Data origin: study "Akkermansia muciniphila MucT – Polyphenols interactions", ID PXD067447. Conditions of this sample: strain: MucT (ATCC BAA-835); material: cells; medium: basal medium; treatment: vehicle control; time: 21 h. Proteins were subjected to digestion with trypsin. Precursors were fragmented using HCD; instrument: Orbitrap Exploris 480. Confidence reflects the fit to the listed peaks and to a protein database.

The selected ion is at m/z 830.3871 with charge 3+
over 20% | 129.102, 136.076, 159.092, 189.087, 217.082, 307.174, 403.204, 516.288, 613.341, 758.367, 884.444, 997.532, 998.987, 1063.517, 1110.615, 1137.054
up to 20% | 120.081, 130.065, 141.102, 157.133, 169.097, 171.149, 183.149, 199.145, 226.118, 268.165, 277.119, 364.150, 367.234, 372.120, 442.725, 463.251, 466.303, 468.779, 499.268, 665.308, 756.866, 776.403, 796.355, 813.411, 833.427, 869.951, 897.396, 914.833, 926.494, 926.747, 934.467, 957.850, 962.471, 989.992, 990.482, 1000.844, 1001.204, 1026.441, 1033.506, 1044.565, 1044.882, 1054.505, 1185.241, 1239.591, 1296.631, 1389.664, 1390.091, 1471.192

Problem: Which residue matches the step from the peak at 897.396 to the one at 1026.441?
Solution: Observed difference: 129.045. Matching residue: glutamate (E). Residue mass: 129.043.

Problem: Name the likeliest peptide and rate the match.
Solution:
#1 SEFEEELLKTEKETMSDASASK (90%)

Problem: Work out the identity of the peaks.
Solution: 463.251 -> y(5), 665.308 -> y(7), 796.355 -> y(8), 897.396 -> y(9), 1026.441 -> y(10), 756.866 -> y(14) 2+, 813.411 -> y(15) 2+, 869.951 -> y(16) 2+, 934.467 -> y(17) 2+, 998.987 -> y(18) 2+, 1063.517 -> y(19) 2+, 1137.054 -> y(20) 2+, 758.367 -> y(20) 3+, 217.082 -> b(2), 364.150 -> b(3), 129.102 -> y(1)-H2O, 989.992 -> y(18)-H2O 2+, 990.482 -> y(18)-NH3 2+, 1054.505 -> y(19)-H2O 2+, 189.087 -> a(2), 120.081 -> imm. F